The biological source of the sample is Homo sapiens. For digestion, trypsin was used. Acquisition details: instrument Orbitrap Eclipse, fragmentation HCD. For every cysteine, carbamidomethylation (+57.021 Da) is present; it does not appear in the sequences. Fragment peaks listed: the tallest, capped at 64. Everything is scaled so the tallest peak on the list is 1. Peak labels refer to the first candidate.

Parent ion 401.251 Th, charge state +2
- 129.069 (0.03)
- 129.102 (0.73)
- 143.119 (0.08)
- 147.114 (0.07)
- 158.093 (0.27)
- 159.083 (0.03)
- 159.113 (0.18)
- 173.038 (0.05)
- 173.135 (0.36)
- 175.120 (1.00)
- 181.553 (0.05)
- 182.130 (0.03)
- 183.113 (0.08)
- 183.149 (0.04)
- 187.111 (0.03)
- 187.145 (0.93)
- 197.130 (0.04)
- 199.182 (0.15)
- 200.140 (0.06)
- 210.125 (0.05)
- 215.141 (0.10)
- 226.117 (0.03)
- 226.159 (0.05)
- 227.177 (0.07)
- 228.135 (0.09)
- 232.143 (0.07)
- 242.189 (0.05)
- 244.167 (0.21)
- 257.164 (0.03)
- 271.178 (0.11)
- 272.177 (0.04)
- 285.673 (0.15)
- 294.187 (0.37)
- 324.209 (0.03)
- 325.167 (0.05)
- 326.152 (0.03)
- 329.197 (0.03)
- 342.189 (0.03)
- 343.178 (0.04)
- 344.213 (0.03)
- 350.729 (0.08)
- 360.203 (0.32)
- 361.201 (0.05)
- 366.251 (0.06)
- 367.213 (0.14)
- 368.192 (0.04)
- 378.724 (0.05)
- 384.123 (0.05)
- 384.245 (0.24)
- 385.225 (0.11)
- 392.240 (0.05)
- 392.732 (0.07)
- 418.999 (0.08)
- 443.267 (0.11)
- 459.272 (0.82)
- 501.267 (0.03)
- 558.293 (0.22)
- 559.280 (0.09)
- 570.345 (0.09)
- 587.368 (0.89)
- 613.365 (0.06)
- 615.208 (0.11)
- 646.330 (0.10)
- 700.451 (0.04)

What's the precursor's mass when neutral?
That works out to 800.487 Da: (m/z − 1.00728) × 2.

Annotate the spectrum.
158.093 → y1-NH3
175.120 → y1
187.145 → a2
197.130 → b2-H2O
200.140 → int VQ-CO
215.141 → b2
228.135 → int VQ
232.143 → y2
242.189 → int LK
285.673 → y5-NH3 2+
294.187 → y5 2+
342.189 → y3-H2O
343.178 → y3-NH3
350.729 → y6 2+
360.203 → y3
459.272 → y4
570.345 → y5-NH3
587.368 → y5
700.451 → y6

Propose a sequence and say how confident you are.
TLKVQGR (99%)

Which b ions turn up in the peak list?
b2.